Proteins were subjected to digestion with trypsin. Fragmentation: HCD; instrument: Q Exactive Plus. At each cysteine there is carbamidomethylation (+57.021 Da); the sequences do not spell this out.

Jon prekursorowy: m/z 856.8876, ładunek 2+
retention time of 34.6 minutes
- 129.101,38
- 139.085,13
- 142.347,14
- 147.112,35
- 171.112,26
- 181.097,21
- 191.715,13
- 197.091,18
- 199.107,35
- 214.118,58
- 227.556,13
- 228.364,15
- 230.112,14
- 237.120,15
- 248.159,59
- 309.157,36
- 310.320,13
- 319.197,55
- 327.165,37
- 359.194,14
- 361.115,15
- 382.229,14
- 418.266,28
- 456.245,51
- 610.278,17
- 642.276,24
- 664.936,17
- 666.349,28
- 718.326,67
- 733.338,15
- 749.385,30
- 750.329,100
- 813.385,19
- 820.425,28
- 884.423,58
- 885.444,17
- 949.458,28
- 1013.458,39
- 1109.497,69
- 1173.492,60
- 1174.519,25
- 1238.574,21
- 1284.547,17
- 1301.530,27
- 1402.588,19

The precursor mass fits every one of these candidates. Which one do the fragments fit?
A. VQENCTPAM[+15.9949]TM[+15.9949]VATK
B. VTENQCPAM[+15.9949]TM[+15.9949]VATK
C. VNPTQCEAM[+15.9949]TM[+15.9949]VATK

The answer is C. Matches (b and y ions) = 7 for A, 7 for B and 13 for C.

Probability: 0.99
Peak identities: 147.112 [y1+], 248.159 [y2+], 319.197 [y3+], 418.266 [y4+], 666.349 [y6+], 813.385 [y7+], 884.423 [y8+], 1013.458 [y9+], 1173.492 [y10+], 1301.530 [y11+], 1402.588 [y12+], 750.329 [y13++], 214.118 [b2+], 129.101 [y1-H2O+], 749.385 [y7-CH4SO+], 820.425 [y8-CH4SO+], 949.458 [y9-CH4SO+], 1109.497 [y10-CH4SO+], 1284.547 [y11-NH3+], 642.276 [y11-H2O++], 718.326 [y13-CH4SO++], 197.091 [b2-NH3+], 171.112 [int(VA)], 181.097 [int(PT-H2O)], 199.107 [int(PT)], 230.112 [int(TQ)], 309.157 [int(PTQ-H2O)], 327.165 [int(PTQ)], 361.115 [int(CEA)]